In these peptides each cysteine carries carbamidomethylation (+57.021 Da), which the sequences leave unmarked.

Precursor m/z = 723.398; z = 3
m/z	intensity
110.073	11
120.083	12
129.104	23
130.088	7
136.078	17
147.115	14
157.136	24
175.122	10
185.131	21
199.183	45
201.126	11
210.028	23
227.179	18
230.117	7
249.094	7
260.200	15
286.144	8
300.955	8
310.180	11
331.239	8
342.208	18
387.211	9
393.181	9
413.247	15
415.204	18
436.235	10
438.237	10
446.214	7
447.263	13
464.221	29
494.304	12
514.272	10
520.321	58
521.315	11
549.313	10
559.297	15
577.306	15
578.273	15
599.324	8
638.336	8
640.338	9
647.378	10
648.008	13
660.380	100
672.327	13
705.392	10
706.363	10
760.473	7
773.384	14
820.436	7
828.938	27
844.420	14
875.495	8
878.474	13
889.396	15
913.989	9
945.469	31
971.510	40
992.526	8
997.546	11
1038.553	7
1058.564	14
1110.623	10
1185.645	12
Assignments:
ion	m/z
y1+	175.122
y5+	672.327
y6+	773.384
y7+	844.420
y8+	945.469
y9+	1058.564
y15++	828.938
y16++	878.474
y17++	913.989
y18++	971.510
y18+++	648.008
b2+	227.179
b3+	342.208
b4+	413.247
b10+	997.546
b11+	1110.623
y15-NH3++	820.436
b5-H2O+	494.304
a2+	199.183
int DAV	286.144
imm H	110.073
Potential peptides:
#1 IIDAVGGKENIITATHCVTR (99%)
PTMs: only the fixed ones | Monoisotopic mass: 2167.1419 Da | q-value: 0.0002

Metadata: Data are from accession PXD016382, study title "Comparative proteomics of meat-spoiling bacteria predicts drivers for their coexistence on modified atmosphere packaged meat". Conditions of this sample: material: bacterial cells; medium: meat simulation medium; time: exponential growth phase. The digest was prepared with trypsin. Tandem mass spectra were obtained on Q Exactive HF-X by means of HCD fragmentation.